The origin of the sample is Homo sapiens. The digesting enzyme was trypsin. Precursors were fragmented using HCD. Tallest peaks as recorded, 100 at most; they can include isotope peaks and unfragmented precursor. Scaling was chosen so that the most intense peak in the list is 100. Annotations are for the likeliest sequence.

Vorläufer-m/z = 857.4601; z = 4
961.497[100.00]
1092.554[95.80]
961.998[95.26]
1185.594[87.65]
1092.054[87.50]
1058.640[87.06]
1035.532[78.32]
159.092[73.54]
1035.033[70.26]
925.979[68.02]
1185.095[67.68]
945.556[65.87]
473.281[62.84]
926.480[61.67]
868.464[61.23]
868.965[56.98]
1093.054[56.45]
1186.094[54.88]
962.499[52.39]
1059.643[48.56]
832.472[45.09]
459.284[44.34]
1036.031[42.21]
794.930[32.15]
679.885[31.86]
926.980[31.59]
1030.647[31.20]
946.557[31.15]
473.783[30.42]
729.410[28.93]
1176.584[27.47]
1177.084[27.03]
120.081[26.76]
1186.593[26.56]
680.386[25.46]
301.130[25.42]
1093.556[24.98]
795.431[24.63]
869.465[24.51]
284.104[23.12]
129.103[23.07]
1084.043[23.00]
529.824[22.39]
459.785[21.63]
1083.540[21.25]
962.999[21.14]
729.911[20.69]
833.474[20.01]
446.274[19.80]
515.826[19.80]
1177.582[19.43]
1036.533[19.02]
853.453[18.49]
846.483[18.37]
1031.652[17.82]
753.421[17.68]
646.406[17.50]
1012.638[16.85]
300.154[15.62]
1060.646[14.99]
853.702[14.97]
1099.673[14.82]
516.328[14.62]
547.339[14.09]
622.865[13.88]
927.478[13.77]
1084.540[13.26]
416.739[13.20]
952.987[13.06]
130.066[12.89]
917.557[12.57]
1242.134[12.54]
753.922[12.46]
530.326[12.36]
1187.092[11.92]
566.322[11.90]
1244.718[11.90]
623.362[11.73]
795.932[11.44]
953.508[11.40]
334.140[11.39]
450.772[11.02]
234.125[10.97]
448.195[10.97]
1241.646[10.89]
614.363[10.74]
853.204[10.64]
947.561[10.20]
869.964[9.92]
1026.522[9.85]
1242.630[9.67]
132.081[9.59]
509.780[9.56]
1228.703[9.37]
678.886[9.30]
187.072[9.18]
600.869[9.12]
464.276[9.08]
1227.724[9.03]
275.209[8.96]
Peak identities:
120.081,immonium F
129.103,y1-H2O
159.092,immonium W
187.072,internal GE
275.209,y2
300.154,internal GEL
301.130,internal WN
334.140,internal FAD
416.739,b7 2+
446.274,y4
464.276,b8-H2O 2+
473.281,b8 2+
473.783,b8 2+ isotope
529.824,b9 2+
530.326,b9 2+ isotope
547.339,b4
614.363,y11 2+
622.865,b10 2+
623.362,b10 2+ isotope
646.406,b5
678.886,y12 2+
679.885,b11 2+
680.386,b11 2+ isotope
729.410,y13 2+
729.911,y13 2+ isotope
753.421,b12 2+
753.922,b12 2+ isotope
794.930,y14 2+
795.431,y14 2+ isotope
795.932,y14 2+ 2nd isotope
832.472,b7
833.474,b7 isotope
853.204,p-NH3 4+
853.453,p-NH3 4+ isotope
853.702,p-NH3 4+ 2nd isotope
868.464,y15 2+
868.965,y15 2+ isotope
869.465,y15 2+ 2nd isotope
869.964,y15 2+ 3rd isotope
917.557,a8
925.979,y16 2+
926.480,y16 2+ isotope
926.980,y16 2+ 2nd isotope
927.478,y16 2+ 3rd isotope
945.556,b8
946.557,b8 isotope
947.561,b8 2nd isotope
952.987,y17-NH3 2+
961.497,y17 2+
961.998,y17 2+ isotope
962.499,y17 2+ 2nd isotope
962.999,y17 2+ 3rd isotope
1012.638,y9
1026.522,y18-NH3 2+
1030.647,a9
1031.652,a9 isotope
1035.033,y18 2+
1035.532,y18 2+ isotope
1036.031,y18 2+ 2nd isotope
1036.533,y18 2+ 3rd isotope
1058.640,b9
1059.643,b9 isotope
1060.646,b9 2nd isotope
1083.540,y19-NH3 2+
1084.043,y19-NH3 2+ isotope
1084.540,y19-NH3 2+ 2nd isotope
1092.054,y19 2+
1092.554,y19 2+ isotope
1093.054,y19 2+ 2nd isotope
1093.556,y19 2+ 3rd isotope
1099.673,y10
1176.584,y20-NH3 2+
1177.084,y20-NH3 2+ isotope
1177.582,y20-NH3 2+ 2nd isotope
1185.095,y20 2+
1185.594,y20 2+ isotope
1186.094,y20 2+ 2nd isotope
1186.593,y20 2+ 3rd isotope
1227.724,y11
1241.646,y21 2+
1244.718,b10
Proposed peptide: RKYVVGELIWNFADFMTEQSPTRVLGNKK
Match confidence: near certain
Formula: C156H244N42O43S | Mass error: +5.7 ppm | Share of listed intensity explained: 90% | Protein: Beta-glucuronidase (GUSB, P08236) | Organism: Homo sapiens | Precursor neutral mass: 3425.811 Da